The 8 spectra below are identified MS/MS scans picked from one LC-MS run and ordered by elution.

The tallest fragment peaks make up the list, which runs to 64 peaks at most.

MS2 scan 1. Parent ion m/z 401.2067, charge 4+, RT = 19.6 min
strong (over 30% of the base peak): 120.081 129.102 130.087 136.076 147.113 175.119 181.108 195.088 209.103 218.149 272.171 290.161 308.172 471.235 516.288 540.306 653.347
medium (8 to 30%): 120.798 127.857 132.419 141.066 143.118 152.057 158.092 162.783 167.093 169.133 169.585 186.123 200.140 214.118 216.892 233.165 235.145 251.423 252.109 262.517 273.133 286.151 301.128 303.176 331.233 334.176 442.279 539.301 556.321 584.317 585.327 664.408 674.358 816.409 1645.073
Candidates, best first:
- VNAGHGLHYHNVQR (90%)
PTMs: none
Protein: Pyridoxine 5'-phosphate synthase (pdxJ, B4F044)
Residues: 189-202
Fragment assignments: 136.076 (imm Y), 158.092 (y1-NH3), 175.119 (y1), 186.123 (a2), 214.118 (b2), 252.109 (internal GHG), 286.151 (y2-NH3), 303.176 (y2), 308.172 (internal HGL), 471.235 (internal GLHY), 516.288 (y4), 653.347 (y5), 816.409 (y6)

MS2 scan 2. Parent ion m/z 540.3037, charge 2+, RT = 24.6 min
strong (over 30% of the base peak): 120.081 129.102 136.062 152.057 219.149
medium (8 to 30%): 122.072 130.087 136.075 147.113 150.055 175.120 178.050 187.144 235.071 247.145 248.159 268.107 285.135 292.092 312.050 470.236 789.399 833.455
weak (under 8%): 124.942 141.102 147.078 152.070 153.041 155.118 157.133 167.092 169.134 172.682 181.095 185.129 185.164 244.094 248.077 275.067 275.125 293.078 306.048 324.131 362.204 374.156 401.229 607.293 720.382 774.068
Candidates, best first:
- FVLIHHADK (99%)
PTMs: none
Protein: Ferredoxin (PMI1883, B4F042)
Residues: 77-85
Fragment assignments: 120.081 (imm F), 129.102 (y1-H2O), 130.087 (y1-NH3), 147.113 (y1), 219.149 (a2), 247.145 (b2), 324.131 (internal HAD), 470.236 (y4), 607.293 (y5), 720.382 (y6), 833.455 (y7)

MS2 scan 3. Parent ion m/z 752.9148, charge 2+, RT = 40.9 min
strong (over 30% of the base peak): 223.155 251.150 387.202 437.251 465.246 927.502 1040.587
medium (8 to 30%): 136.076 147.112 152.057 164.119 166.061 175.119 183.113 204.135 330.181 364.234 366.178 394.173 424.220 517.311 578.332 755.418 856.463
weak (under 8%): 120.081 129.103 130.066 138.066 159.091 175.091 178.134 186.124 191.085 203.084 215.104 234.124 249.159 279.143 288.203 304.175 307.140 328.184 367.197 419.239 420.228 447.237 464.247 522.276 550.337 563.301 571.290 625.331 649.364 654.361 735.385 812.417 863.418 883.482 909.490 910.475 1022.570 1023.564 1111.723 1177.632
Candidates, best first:
- VDLHIATTHTQIR (99%)
PTMs: none
Protein: Cys regulon transcriptional activator ( LysR-family transcriptional regulator) (cysB, B4F187)
Residues: 93-105
Fragment assignments: 175.119 (y1), 215.104 (b2), 223.155 (internal LH-CO), 251.150 (internal LH), 288.203 (y2), 328.184 (b3), 364.234 (internal LHI), 366.178 (internal DLH), 420.228 (y7-NH3++), 437.251 (a4), 447.237 (b4-H2O), 464.247 (y8++), 465.246 (b4), 517.311 (y4), 550.337 (a5), 578.332 (b5), 649.364 (b6), 654.361 (y5), 755.418 (y6), 856.463 (y7), 909.490 (y8-H2O), 910.475 (y8-NH3), 927.502 (y8), 1022.570 (y9-H2O), 1023.564 (y9-NH3), 1040.587 (y9), 1177.632 (y10)

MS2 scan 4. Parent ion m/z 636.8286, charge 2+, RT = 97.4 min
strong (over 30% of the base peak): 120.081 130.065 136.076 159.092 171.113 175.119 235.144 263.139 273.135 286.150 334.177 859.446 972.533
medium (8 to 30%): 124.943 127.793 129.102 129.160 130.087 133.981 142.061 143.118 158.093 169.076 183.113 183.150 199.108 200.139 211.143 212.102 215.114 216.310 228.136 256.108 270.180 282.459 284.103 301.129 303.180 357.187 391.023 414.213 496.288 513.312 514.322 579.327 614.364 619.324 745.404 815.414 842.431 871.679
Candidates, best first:
- NWLNMTPIQR (99%)
PTMs: none
Protein: L,D-TPase catalytic domain-containing protein (PMI0730, B4ET42)
Residues: 302-311
Fragment assignments: 158.093 (y1-NH3), 159.092 (imm W), 171.113 (internal TP-CO), 175.119 (y1), 183.150 (internal PI-CO), 199.108 (internal TP), 200.139 (internal LN-CO), 211.143 (internal PI), 228.136 (internal LN), 273.135 (a2), 284.103 (b2-NH3), 286.150 (y2-NH3), 301.129 (b2), 303.180 (y2), 414.213 (b3), 496.288 (y4-NH3), 513.312 (y4), 614.364 (y5), 745.404 (y6), 859.446 (y7), 972.533 (y8)

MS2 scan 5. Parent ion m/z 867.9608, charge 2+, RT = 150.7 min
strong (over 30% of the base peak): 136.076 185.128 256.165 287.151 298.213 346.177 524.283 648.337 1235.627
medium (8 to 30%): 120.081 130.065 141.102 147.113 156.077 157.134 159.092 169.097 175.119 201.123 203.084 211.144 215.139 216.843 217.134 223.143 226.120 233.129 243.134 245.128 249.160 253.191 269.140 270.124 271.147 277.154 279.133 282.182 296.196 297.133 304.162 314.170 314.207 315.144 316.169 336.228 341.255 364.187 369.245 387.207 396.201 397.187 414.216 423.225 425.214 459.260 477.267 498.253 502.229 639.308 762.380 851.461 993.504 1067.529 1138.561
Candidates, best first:
- LALAMPASELVDVYSR (99%)
PTMs: none
Protein: Peptidoglycan D,D-transpeptidase FtsI (ftsI, B4F117)
Residues: 376-391
Fragment assignments: 136.076 (imm Y), 157.134 (a2), 175.119 (y1), 185.128 (b2), 256.165 (internal ALA), 298.213 (b3), 314.170 (internal VDV), 316.169 (internal LAM), 341.255 (a4), 369.245 (b4), 387.207 (internal ALAM), 425.214 (y3), 498.253 (internal PASEL), 524.283 (y4), 639.308 (y5), 851.461 (y7), 1067.529 (y9), 1235.627 (y11)
Further peaks fit a co-eluting peptide: QWVIDTPFTPQFEK, charge 2, m/z 868.44; its peaks: 147.113 (y1), 315.144 (b2), 414.216 (b3), 423.225 (y3), 648.337 (y5), 993.504 (y8)

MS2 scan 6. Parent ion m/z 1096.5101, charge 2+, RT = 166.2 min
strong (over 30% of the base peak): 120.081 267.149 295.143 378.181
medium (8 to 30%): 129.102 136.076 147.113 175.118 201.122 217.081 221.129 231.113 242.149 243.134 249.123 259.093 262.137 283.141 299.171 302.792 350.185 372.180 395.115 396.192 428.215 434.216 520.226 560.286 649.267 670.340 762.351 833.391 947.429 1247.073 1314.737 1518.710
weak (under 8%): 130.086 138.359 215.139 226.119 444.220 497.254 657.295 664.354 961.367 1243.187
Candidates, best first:
- FFTFMSIEEINALEEEDK (99%)
PTMs: none
Protein: Tyrosine--tRNA ligase (tyrS, B4EWL6)
Residues: 278-295
Fragment assignments: 120.081 (imm F), 129.102 (y1-H2O), 130.086 (y1-NH3), 147.113 (y1), 201.122 (internal SI), 215.139 (internal IE-CO), 221.129 (internal FT-CO), 231.113 (internal FT-H2O), 243.134 (internal IE), 249.123 (internal FT), 259.093 (internal EE), 262.137 (y2), 267.149 (a2), 295.143 (b2), 299.171 (internal INA), 378.181 (b3-H2O), 396.192 (b3), 428.215 (internal EINA), 520.226 (y4), 649.267 (y5), 762.351 (y6), 833.391 (y7), 947.429 (y8), 1518.710 (y13)

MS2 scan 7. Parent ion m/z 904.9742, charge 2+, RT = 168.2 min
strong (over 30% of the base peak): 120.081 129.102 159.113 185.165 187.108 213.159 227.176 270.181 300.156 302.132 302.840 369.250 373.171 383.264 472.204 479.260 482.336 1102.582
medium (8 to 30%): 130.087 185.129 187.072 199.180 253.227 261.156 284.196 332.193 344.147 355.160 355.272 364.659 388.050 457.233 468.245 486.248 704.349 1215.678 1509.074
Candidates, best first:
- SVDALLIDDIQFFANK (90%)
PTMs: none
Protein: Chromosomal replication initiator protein DnaA (dnaA, B4F0U5)
Residues: 227-242
Fragment assignments: 120.081 (imm F), 129.102 (y1-H2O), 130.087 (y1-NH3), 159.113 (a2), 187.108 (b2), 261.156 (y2), 300.156 (internal DAL), 302.132 (b3), 332.193 (y3), 344.147 (internal IDD), 355.160 (b4-H2O), 373.171 (b4), 468.245 (b5-H2O), 472.204 (internal DDIQ), 479.260 (y4)

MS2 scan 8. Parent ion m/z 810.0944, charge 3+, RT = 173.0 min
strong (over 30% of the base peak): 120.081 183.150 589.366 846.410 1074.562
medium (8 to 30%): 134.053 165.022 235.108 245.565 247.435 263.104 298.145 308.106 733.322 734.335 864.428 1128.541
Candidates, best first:
- DFFSVHLPANILPLC(cam)DLSTLR (90%)
PTMs: carbamidomethylation on C15
Protein: Transposase (PMI2627, B4EXZ5)
Residues: 26-46
Fragment assignments: 120.081 (imm F), 235.108 (a2), 263.104 (b2), 589.366 (y5), 733.322 (b6), 846.410 (b7), 864.428 (y7), 1074.562 (y9), 1128.541 (b10)

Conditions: Organisms in this study: Candida albicans and Proteus mirabilis HI4320. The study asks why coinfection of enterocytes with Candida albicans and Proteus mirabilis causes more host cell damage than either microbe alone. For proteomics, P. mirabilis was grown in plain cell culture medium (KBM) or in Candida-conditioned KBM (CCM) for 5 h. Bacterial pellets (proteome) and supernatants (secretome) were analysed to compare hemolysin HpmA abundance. The proteins were cleaved with trypsin. MS used: Q Exactive HF.